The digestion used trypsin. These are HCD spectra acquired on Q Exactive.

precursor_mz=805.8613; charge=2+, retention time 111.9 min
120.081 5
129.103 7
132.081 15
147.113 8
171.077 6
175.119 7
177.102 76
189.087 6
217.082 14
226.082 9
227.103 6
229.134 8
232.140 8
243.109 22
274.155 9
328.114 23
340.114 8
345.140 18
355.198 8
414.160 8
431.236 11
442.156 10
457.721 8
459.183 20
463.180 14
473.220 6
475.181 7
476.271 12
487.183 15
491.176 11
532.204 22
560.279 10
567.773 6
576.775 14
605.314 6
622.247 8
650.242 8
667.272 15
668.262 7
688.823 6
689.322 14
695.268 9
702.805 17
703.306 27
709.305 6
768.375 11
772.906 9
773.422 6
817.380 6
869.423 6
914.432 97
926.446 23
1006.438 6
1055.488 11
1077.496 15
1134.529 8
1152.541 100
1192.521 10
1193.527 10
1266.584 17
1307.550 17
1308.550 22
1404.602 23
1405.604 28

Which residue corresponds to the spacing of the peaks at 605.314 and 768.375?
Here the gap is 163.061, a match for tyrosine (Y) with its residue mass of 163.063.

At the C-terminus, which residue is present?
K, lysine.

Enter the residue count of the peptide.
The peptide is 14 residues long.

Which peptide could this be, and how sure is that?
TDQNPEGTYESLEK
Match confidence: very strong
Next best: nothing close

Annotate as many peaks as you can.
y10 1152.541, y8 926.446, b3-NH3 328.114, b4 459.183, b3 345.140, y11 1266.584, b6-H2O 667.272, b2 217.082, y10++ 576.775, y4 476.271, y6 768.375, y9 1055.488, b4-NH3 442.156, y10-H2O 1134.529, y1 147.113, y1-H2O 129.103, y7 869.423, y5 605.314, y12-H2O++ 688.823, a2 189.087, y10-H2O++ 567.773

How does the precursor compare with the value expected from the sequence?
theoretical_mz=805.8627; error=-1.7 ppm.

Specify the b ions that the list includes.
b2, b3 and b4.